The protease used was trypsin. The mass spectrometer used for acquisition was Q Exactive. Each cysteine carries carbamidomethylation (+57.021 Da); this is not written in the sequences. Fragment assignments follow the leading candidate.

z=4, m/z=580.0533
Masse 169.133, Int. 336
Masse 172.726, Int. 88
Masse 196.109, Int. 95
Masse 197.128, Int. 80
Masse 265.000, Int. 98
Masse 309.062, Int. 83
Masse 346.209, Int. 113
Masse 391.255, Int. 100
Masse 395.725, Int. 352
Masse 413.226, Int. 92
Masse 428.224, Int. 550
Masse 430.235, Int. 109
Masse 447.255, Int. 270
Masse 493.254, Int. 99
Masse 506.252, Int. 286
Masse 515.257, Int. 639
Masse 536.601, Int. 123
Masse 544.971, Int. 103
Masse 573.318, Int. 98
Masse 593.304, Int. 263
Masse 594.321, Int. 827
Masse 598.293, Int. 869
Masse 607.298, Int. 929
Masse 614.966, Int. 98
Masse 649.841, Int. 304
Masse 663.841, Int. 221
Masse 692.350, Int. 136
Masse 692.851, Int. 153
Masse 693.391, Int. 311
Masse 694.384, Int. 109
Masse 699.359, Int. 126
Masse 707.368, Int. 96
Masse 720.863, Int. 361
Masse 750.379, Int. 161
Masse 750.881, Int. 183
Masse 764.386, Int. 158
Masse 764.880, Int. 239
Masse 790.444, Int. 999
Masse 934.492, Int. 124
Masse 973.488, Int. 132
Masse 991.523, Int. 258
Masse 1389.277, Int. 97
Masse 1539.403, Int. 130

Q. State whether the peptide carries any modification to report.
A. No, none.

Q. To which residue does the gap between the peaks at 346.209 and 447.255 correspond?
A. The interval measures 101.046 and matches threonine (T), residue mass 101.048.

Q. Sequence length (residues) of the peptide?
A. Its length is 23 residues.

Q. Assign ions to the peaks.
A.
m/z 346.209: y_3 +QAK
m/z 447.255: y_4 +T
m/z 594.321: y_5 +F
m/z 693.391: y_6 +V
m/z 790.444: y_7 +P
m/z 395.725: y_7++
m/z 934.492: y_9 +GS
m/z 991.523: y_10 +G
m/z 428.224: b_8++
m/z 515.257: b_10++ +SS
m/z 607.298: b_12++ +PS
m/z 663.841: b_13++ +L
m/z 692.350: b_14++ +G
m/z 720.863: b_15++ +G
m/z 506.252: b_10-H2O++
m/z 598.293: b_12-H2O++
m/z 169.133: int(PV-CO)
m/z 197.128: int(PV)
m/z 692.851: b_14++ iso1

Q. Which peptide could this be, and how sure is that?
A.
  RAGRGEIDSSPSLGGSPVFTQAK 99%

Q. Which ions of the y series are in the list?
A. y3, y4, y5, y6, y7, y9 and y10.